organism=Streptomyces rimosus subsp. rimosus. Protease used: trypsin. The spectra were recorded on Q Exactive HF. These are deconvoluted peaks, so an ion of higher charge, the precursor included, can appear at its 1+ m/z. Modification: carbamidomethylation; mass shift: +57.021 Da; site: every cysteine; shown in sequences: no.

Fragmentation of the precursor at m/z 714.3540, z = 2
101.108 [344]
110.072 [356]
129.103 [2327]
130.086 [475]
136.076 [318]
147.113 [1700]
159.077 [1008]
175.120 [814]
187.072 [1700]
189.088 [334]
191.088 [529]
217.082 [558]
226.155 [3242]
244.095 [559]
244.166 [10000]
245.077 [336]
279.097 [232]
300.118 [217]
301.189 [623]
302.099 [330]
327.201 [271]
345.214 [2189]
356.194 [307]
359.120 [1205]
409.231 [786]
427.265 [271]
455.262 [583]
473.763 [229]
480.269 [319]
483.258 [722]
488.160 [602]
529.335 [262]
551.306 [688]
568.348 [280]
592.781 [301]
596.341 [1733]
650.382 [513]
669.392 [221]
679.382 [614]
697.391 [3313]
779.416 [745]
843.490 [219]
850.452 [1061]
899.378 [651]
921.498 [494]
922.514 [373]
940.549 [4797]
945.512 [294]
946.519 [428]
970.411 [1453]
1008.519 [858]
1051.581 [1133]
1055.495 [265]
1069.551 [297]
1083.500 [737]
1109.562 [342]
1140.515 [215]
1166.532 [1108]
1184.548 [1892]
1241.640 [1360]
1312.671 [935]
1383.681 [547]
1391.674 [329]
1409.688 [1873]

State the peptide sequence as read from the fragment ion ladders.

With a charge of 2+, the precursor at m/z 714.3540 amounts to 1426.693 Da as a neutral molecule.

In the y series, reading runs from the C-terminus and begins at water plus a proton (19.018):
y1 147.113: +128.095 = K
y2 244.166: +97.053 = P
y3 345.214: +101.048 = T
y5 529.335: +184.121 = a gap that could be A + L/I
y? 843.490: +314.155 = a gap that could be K + W, or Q + W
y? 940.549: +97.059 = P
y? 1241.640: +301.091 = a gap that could be D + W
y? 1312.671: +71.031 = A
Gap between the last y ion and the whole peptide (MH+): 115.03 = D

The b-ion series, read from the N-terminus, with a start of 1.007 (one proton):
b? 187.072: +186.065 = a gap that could be W, or A + D, or E + G
b? 244.095: +57.023 = G
b? 359.120: +115.025 = D
b? 488.160: +129.040 = E
b? 899.378: +411.218 = a gap, not read here
b? 970.411: +71.033 = A
b? 1083.500: +113.089 = L/I
b? 1184.548: +101.048 = T
The last b ion falls 225.14 short of MH+ minus water, which corresponds to a gap that could be K + P

These singly charged ions give only part of the sequence: DAGDEP[gap 314.155]ALTPK. I and L are not distinguished.

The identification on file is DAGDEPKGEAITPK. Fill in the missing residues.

KGE accounts for the 314.155 gap (calc. 314.159).
Peptide mass: 1426.694 Da (calculated).

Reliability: 99%
Peak identities: 101.11 is Imm-K, 129.10 is y1-H2O, 130.09 is y1-NH3, 147.11 is y1, 159.08 is a2, 187.07 is b2, 217.08 is int. DE-CO, 226.16 is y2-H2O, 244.10 is b3, 244.17 is y2, 245.08 is int. DE, 302.10 is int. GDE, 327.20 is y3-H2O, 345.21 is y3, 359.12 is b4, 483.26 is int. PKGEA, 488.16 is b5, 529.34 is y5, 592.78 is b12^2+, 596.34 is int. PKGEAI, 697.39 is y7-H2O, 843.49 is y8, 899.38 is b9, 940.55 is y9, 970.41 is b10, 1051.58 is y10-H2O, 1055.50 is a11, 1083.50 is b11, 1166.53 is b12-H2O, 1184.55 is b12, 1241.64 is y12, 1312.67 is y13